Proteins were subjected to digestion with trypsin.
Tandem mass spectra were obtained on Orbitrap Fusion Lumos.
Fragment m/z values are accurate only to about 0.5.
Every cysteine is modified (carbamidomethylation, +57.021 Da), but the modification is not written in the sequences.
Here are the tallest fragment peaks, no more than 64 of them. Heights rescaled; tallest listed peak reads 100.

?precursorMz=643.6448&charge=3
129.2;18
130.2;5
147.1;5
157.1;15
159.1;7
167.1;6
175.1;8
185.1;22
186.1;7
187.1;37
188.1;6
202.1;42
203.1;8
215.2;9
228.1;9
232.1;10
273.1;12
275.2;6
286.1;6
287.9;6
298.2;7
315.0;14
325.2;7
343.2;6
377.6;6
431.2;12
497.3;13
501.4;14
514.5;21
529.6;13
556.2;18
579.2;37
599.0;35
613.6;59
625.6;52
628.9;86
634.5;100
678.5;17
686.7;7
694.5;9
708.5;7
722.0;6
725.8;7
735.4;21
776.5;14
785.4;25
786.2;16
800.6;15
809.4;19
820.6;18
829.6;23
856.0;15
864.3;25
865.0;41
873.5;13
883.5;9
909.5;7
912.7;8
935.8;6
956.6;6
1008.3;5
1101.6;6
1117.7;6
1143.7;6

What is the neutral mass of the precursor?
With 1.00728 as the proton mass, (m/z − 1.00728) × 3 = 1927.913 Da.

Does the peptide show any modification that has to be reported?
No modifications to list.

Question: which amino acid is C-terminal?
Lysine, symbol K.

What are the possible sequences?
SNASTLESHETEEPAAKK (very strong, 99%)

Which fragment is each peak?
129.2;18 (y1-H2O+)
130.2;5 (?)
147.1;5 (y1+)
157.1;15 (?)
159.1;7 (?)
167.1;6 (?)
175.1;8 (?)
185.1;22 (b2-NH3+)
186.1;7 (?)
187.1;37 (?)
188.1;6 (?)
202.1;42 (b2+)
203.1;8 (?)
215.2;9 (?)
228.1;9 (?)
232.1;10 (?)
273.1;12 (b3+)
275.2;6 (y2+)
286.1;6 (?)
287.9;6 (?)
298.2;7 (?)
315.0;14 (?)
325.2;7 (?)
343.2;6 (b4-NH3+)
377.6;6 (?)
431.2;12 (?)
497.3;13 (y5-NH3+)
501.4;14 (?)
514.5;21 (y5+)
529.6;13 (?)
556.2;18 (b6-H2O+)
579.2;37 (b11++)
599.0;35 (?)
613.6;59 (y11++)
625.6;52 (?)
628.9;86 (?)
634.5;100 (?)
678.5;17 (y12++)
686.7;7 (?)
694.5;9 (?)
708.5;7 (b13++)
722.0;6 (?)
725.8;7 (y13-H2O++)
735.4;21 (y13++)
776.5;14 (y14-H2O++)
785.4;25 (y14++)
786.2;16 (?)
800.6;15 (?)
809.4;19 (?)
820.6;18 (?)
829.6;23 (?)
856.0;15 (?)
864.3;25 (y16++)
865.0;41 (?)
873.5;13 (y8+)
883.5;9 (?)
909.5;7 (b9-H2O+)
912.7;8 (?)
935.8;6 (?)
956.6;6 (?)
1008.3;5 (?)
1101.6;6 (?)
1117.7;6 (?)
1143.7;6 (?)

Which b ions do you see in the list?
b2, b3, b11 and b13.

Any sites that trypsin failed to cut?
Missed after K17; count 1.

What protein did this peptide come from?
tRNA (adenine(58)-N(1))-methyltransferase non-catalytic subunit TRM6 (TRMT6, Q9UJA5), residues 472 to 489.